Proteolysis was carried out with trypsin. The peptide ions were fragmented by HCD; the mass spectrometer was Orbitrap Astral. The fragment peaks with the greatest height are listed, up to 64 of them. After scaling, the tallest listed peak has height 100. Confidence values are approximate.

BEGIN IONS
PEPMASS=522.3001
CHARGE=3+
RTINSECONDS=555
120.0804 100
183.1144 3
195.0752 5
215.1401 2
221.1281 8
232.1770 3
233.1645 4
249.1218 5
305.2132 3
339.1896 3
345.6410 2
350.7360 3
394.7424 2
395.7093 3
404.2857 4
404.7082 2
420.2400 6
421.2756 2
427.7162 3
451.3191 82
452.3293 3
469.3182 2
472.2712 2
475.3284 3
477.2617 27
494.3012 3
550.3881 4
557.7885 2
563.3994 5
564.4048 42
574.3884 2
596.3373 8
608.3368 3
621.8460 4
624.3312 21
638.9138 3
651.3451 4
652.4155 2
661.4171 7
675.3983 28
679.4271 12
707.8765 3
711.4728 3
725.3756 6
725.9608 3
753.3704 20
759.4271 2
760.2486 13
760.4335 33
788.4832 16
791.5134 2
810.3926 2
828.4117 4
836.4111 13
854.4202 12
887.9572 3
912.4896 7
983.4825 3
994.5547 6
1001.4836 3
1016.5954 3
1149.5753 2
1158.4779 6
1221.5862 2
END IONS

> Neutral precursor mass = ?
(m/z − 1.00728) × 3 = 1563.878 Da.

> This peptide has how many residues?
A total of 8 residues.

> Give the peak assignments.
451.3191 (y1 +K[TMTpro]) | 564.4048 (y2 +I) | 711.4728 (y3 +F) | 477.2617 (b2 +[TMTpro]-GD) | 624.3312 (b3 +F) | 753.3704 (b4 +E) | 854.4202 (b5 +T) | 1001.4836 (b6 +F) | 836.4111 (b5-H2O) | 983.4825 (b6-H2O) | 596.3373 (a3) | 725.3756 (a4) | 221.1281 (int. TF-CO) | 249.1218 (int. TF) | 120.0804 (imm(F)) | 305.2132 (intact tag)

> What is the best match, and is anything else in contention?
[TMTpro]-GDFETFIK[TMTpro]
Est. probability: 98%